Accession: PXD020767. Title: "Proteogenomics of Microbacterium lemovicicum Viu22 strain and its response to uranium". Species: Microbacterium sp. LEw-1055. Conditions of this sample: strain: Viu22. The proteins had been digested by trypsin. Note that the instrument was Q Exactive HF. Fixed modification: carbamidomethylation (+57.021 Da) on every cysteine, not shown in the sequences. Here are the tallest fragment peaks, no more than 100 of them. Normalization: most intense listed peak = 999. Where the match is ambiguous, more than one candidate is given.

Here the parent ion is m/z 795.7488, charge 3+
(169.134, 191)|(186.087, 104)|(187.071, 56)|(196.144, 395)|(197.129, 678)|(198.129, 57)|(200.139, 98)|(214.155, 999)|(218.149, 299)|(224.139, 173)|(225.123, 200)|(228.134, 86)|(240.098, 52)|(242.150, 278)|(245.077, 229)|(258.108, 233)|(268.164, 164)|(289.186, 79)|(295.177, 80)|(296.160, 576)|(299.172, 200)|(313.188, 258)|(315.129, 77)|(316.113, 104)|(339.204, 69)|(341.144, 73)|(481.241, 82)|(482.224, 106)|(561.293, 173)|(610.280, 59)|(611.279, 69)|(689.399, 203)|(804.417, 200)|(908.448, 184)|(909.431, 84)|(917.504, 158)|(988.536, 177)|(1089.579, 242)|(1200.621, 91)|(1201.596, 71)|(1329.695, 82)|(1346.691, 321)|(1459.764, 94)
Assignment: QLAADEANLIEQTALDKNSAAAK, 0.99
Elemental formula: C100H169N29O38
Theoretical neutral mass: 2384.2183 Da
Precursor error: +2.6 ppm
Intensity explained: 78%
Measured neutral mass: 2384.225 Da
Fragment ions:
214.155: a2
296.160: b3-NH3
1346.691: y13
218.149: y2
242.150: b2
313.188: b3
1089.579: y11
258.108: int EQ
245.077: int DE
689.399: y7
225.123: b2-NH3
299.172: int ANL
804.417: y8
908.448: b9-H2O
988.536: y10
224.139: b2-H2O
561.293: y6
917.504: y9
482.224: b5-NH3
186.087: int AN
316.113: int ADE
200.139: y2-H2O
1459.764: y14
1200.621: y12-NH3
228.134: int NL
909.431: b9-NH3
481.241: b5-H2O
295.177: b3-H2O
289.186: y3
315.129: int EAN
611.279: b6-NH3
610.280: b6-H2O
187.071: int AD
240.098: int EQ-H2O